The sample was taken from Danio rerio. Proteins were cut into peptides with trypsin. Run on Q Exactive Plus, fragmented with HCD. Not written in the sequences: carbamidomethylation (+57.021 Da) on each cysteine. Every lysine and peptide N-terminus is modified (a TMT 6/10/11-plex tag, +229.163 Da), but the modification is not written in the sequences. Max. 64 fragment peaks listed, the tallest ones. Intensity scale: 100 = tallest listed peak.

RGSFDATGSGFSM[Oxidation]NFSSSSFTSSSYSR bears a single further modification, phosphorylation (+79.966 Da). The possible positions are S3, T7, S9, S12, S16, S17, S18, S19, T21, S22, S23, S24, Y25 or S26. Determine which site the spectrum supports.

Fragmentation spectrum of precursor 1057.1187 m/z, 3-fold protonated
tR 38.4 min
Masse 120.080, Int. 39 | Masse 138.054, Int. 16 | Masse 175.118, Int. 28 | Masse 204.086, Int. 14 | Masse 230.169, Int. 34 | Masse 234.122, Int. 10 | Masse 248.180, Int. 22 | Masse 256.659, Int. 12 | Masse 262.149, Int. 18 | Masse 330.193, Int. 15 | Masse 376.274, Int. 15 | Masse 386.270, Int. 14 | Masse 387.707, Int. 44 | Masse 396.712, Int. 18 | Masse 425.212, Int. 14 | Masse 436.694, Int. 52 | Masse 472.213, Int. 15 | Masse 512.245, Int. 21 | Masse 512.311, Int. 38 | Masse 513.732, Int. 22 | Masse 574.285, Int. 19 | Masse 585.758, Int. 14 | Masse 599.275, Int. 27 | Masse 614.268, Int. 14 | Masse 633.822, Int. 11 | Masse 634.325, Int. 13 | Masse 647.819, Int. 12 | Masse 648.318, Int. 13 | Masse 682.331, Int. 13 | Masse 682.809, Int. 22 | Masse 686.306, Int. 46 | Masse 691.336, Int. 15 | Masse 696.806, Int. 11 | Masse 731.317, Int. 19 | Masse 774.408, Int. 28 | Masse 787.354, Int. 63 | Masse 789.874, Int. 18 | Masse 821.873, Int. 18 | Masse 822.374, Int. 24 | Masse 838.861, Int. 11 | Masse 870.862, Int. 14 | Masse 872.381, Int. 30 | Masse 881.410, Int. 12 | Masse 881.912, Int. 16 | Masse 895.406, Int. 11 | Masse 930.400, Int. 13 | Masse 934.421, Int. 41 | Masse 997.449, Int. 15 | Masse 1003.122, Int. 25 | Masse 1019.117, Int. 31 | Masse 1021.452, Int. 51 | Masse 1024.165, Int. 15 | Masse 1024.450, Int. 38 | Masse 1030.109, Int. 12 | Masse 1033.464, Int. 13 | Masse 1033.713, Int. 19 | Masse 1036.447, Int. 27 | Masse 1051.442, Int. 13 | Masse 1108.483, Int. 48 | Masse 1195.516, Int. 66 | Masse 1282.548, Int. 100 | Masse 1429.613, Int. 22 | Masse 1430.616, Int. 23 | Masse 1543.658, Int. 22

With the modification at S3, the peptide reads RGS[Phospho]FDATGSGFSM[Oxidation]NFSSSSFTSSSYSR. Placement on S3 fits b5++ at 436.694, b6++ at 472.213 and b5 at 872.381; placement on T7 does not. Ion evidence (b5++ at 436.694, b6++ at 472.213 and b5 at 872.381) fits S3, not S9. The fragment evidence, b5++ at 436.694, b6++ at 472.213 and b5 at 872.381, agrees with S3 but not with S12.

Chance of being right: 99%
Peak identities: 175.118 y1 | 262.149 y2 | 425.212 y3 | 512.245 y4 | 599.275 y5 | 686.306 y6 | 787.354 y7 | 934.421 y8 | 1021.452 y9 | 1108.483 y10 | 1195.516 y11 | 1282.548 y12 | 1429.613 y13 | 1543.658 y14 | 386.270 b1 | 872.381 b5 | 436.694 b5++ | 472.213 b6++ | 696.806 b11++ | 870.862 b14++ | 512.311 b3-H3PO4 | 256.659 b3-H3PO4++ | 330.193 b4-H3PO4++ | 774.408 b5-H3PO4 | 387.707 b5-H3PO4++ | 513.732 b7-H2O++ | 585.758 b9-H2O++ | 574.285 b10-H3PO4++ | 614.268 b10-H2O++ | 647.819 b11-H3PO4++ | 691.336 b12-H3PO4++ | 731.317 b12-H2O++ | 821.873 b14-H3PO4++ | 895.406 b15-H3PO4++ | 1024.450 precursor-H3PO4+++ | 1051.442 precursor-NH3+++ | 120.080 immonium F | 230.169 whole tag | 648.318 b11-H3PO4++ 13C | 822.374 b14-H3PO4++ 13C | 1430.616 y13 13C